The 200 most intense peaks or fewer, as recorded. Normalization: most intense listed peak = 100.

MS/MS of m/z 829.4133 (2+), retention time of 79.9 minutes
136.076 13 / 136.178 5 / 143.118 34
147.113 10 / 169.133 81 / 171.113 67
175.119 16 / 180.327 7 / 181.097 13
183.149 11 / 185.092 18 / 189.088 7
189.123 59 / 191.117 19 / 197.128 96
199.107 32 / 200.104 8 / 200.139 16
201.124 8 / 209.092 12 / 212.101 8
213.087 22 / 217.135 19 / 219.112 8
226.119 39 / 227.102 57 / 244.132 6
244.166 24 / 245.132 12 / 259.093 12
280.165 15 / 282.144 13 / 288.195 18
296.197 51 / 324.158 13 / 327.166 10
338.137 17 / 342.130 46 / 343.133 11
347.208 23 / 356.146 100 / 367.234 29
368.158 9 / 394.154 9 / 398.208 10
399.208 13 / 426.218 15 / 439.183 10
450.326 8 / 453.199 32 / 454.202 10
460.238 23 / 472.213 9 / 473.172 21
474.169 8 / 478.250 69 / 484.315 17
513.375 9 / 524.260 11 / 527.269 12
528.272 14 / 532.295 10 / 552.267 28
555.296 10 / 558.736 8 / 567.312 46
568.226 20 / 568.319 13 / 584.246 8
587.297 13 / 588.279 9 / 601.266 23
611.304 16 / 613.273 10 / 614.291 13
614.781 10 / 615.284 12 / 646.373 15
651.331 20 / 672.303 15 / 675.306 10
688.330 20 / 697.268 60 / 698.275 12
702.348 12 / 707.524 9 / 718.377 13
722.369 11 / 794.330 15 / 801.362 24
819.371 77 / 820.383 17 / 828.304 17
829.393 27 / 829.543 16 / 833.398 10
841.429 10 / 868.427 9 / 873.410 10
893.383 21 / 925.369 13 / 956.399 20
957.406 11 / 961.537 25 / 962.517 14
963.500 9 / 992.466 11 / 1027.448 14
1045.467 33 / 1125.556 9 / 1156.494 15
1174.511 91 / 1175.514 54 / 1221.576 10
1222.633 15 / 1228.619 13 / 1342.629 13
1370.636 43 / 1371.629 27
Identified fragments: 171.113 (y2-H2O+), 189.123 (y2+), 191.117 (a2+), 219.112 (b2+), 288.195 (y3+), 296.197 (internal PVV), 338.137 (internal EPE-H2O), 342.130 (internal PDE), 343.133 (internal PDE 13C), 347.208 (b3+), 356.146 (internal EPE), 367.234 (internal PVVA), 439.183 (internal PDEP), 453.199 (internal PEEP), 454.202 (internal PEEP 13C), 460.238 (b4-H2O+), 473.172 (internal MPDE), 478.250 (b4+), 484.315 (y5+), 552.267 (internal PEEPV), 568.226 (internal PDEPE), 697.268 (internal PDEPEE), 698.275 (internal PDEPEE 13C), 801.362 (b7-H2O+), 819.371 (b7+), 1027.448 (b9-H2O+), 1045.467 (b9+), 1156.494 (b10-H2O+), 1174.511 (b10+), 1175.514 (b10+ 13C), 1342.629 (a12+), 1370.636 (b12+), 1371.629 (b12+ 13C)
Peptide candidates:
#1 FAKMPDEPEEPVVAV, 99%
Modifications: none
Elemental formula: C75H116N16O24S
Mass error: +3.1 ppm
Intensity explained: 45%
From protein: Bromodomain-containing protein 4 (BRD4, O60885)
Protein positions: 454-468
Neutral mass: 1656.812 Da
Specificity: one end was not made by the enzyme

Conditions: The sample is from Homo sapiens. Conditions of this sample: strain: HEK293T; material: Myc-BRD4 immunoprecipitate gel band; genotype: overexpression of Myc-BRD4. The proteins were cleaved with trypsin. The spectra come from Orbitrap Fusion Lumos, and fragmentation was by HCD.